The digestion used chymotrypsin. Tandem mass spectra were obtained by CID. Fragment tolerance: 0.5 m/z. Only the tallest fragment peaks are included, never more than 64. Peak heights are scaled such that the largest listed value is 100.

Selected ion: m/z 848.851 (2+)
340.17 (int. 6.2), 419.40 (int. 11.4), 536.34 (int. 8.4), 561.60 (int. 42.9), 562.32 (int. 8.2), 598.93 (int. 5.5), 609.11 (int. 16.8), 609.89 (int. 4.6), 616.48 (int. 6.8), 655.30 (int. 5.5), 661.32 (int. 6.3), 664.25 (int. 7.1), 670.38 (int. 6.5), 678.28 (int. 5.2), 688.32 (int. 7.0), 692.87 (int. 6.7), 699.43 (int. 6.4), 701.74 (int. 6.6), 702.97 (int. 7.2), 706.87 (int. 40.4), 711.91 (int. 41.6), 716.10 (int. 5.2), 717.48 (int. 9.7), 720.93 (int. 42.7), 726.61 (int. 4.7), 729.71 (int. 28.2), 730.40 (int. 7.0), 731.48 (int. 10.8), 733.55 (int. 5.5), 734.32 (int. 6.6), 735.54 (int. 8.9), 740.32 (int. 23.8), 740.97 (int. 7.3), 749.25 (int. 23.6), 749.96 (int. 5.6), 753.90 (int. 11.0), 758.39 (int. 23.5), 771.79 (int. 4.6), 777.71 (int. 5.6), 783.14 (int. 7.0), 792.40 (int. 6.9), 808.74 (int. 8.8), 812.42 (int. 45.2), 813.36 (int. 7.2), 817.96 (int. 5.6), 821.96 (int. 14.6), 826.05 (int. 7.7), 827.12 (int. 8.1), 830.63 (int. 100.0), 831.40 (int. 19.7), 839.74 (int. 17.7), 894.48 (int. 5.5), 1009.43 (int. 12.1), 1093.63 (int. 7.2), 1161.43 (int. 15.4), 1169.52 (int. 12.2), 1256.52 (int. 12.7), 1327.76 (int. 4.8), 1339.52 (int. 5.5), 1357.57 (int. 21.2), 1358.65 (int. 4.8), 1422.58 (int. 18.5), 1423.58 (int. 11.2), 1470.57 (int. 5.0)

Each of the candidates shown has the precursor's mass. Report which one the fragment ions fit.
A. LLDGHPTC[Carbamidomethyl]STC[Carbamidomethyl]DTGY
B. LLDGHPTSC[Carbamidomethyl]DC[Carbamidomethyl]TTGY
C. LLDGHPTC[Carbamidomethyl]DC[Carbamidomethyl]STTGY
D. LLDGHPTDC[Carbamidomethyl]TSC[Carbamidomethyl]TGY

C

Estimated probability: 0.99
Annotation:
| m/z | ion |
|---|---|
| 340.17 | y3 |
| 536.34 | b5 |
| 678.28 | y12^2 |
| 688.32 | y6 |
| 720.93 | b13-18^2 |
| 734.32 | b7 |
| 758.39 | b14^2 |
| 792.40 | y14^2 |
| 839.74 | parent-18^2 |
| 894.48 | b8 |
| 1009.43 | b9 |
| 1161.43 | y10 |
| 1169.52 | b10 |
| 1256.52 | b11 |
| 1339.52 | b12-18 |
| 1357.57 | b12 |
| 1358.65 | b12 13C |
| 1470.57 | y13 |